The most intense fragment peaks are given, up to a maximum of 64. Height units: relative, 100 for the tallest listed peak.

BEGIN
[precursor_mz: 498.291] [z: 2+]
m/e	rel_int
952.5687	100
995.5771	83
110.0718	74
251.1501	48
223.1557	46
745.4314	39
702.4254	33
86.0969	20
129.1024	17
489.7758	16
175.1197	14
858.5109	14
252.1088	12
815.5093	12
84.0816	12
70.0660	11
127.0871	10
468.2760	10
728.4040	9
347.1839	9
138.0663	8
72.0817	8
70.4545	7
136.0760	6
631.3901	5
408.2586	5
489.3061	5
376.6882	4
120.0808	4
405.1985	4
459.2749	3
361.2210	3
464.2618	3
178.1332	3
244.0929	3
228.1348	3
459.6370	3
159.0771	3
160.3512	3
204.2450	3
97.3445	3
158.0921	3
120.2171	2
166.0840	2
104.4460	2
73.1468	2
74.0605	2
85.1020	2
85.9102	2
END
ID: HLNVK[Carbamyl]VSR
Confidence: 90%
Also possible: none in contention
PTMs: carbamylation on K5 | Formula: C42H74N16O12 | Explained intensity: 57% | Cleavages seen: 6 of 7 | Source protein: Chaperone protein DnaK (dnaK, Q9HV43) | Species: Pseudomonas aeruginosa | Measured neutral mass: 994.567 Da | Stretches of unproven order: V6-S7
Peak identities: imm V at 72.0817, imm L/I at 86.0969, imm H at 110.0718, y1-NH3 at 158.0921, y1 at 175.1197, a2 at 223.1557, int LN at 228.1348, b2 at 251.1501, b3-H2O at 347.1839, y3 at 361.2210, b4 at 464.2618, precursor-NH3++ at 489.7758, y5 at 631.3901, y6-NH3 at 728.4040, y6 at 745.4314, y7 at 858.5109, precursor at 995.5771

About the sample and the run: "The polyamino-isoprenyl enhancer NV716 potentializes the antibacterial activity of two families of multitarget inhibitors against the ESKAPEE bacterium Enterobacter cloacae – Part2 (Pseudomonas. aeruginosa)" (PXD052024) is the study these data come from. Sample: Pseudomonas aeruginosa BWHPSA046. Recorded for this sample: strain: PAO1; material: total cell lysate; extract: streptavidin enrichment of desthiobiotin-clicked proteins. Enzymatic digestion was performed using trypsin. MS/MS acquired on Q Exactive Plus. Fragment peaks have been charge-reduced to 1+ wherever their charge could be determined.